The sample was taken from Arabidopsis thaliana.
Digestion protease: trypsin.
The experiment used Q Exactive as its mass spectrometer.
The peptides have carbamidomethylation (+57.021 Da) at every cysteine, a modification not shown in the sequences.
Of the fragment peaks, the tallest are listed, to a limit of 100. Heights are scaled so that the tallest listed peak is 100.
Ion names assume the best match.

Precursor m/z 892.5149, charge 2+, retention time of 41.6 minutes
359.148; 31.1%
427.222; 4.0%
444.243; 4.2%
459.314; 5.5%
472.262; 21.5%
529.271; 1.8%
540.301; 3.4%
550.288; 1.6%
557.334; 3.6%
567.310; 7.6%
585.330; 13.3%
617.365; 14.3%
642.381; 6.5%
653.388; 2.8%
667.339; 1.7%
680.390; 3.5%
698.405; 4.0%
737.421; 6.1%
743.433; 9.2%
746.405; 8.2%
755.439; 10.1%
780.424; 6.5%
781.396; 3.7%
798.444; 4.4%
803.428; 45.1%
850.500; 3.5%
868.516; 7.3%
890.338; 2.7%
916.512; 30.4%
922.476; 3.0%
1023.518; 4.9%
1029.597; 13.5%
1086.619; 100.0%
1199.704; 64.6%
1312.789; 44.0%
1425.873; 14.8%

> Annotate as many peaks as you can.
617.365 -> y7, 746.405 -> y8, 803.428 -> y9, 916.512 -> y10, 1029.597 -> y11, 1086.619 -> y12, 1199.704 -> y13, 1312.789 -> y14, 1425.873 -> y15, 585.330 -> b5, 698.405 -> b6, 755.439 -> b7, 868.516 -> b8, 567.310 -> b5-H2O, 737.421 -> b7-H2O, 850.500 -> b8-H2O, 557.334 -> a5

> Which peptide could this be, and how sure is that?
TEQILLGLIGEGTGIAAK
Match probability: 99%